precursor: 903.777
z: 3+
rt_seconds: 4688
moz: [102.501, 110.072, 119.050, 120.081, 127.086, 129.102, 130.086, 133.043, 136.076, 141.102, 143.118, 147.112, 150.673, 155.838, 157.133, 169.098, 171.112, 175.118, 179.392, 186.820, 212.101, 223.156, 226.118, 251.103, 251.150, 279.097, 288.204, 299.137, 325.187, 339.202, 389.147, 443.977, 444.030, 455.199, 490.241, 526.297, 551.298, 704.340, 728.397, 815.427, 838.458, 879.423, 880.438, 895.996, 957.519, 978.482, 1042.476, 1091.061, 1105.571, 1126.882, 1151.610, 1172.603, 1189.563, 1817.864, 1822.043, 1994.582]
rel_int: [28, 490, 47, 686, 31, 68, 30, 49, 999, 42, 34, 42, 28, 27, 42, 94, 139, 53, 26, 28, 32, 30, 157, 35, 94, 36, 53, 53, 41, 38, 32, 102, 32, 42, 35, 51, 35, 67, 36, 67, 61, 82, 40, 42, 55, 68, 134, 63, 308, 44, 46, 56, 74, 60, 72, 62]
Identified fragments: 136.08 imm Y, 120.08 imm F, 1042.48 y8, 879.42 y7, 1189.56 y9, 978.48 y8-CH4SO, 815.43 y7-CH4SO, 704.34 b12 2+, 288.20 y2, 175.12 y1, 325.19 b3, 728.40 y6-CH4SO, 251.10 int YS, 212.10 b2
Best candidate: NPLTEYKLEGFDIFYSM[Oxidation]LDEIR
Confidence: 90%
Next best: n/a
PTMs: oxidation on M17
Calculated monoisotopic mass: 2708.3044 Da
Explained intensity: 46%

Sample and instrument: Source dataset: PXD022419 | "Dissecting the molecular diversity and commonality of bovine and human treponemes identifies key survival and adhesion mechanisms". Cell pellets lysed in SDS/DTT with heating and sonication, FASP digestion with trypsin, desalted; nanoLC on a 50 cm C18 column with a 90 min gradient; Q Exactive data-dependent top-10 HCD. Experimental condition: material: cell pellet. The proteins underwent trypsin digestion. Spectrometer: Q Exactive.